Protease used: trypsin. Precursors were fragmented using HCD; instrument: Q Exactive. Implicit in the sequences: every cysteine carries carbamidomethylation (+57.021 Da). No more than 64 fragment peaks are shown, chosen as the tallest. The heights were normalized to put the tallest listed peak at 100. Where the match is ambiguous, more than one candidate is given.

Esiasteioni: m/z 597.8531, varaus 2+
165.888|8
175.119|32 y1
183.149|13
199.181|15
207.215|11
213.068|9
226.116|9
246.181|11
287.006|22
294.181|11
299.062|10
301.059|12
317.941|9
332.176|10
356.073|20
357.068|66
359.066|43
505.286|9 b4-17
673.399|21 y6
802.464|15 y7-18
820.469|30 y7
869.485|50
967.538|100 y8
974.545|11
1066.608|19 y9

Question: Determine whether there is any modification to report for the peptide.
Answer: No, there is none to report.

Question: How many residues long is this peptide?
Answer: Peptide length = 10 residues.

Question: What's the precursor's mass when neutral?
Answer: 1193.692 Da, which is the difference m/z − 1.00728 multiplied by 2.

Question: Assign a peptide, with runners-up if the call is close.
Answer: KVFFSQGILR, probability 0.99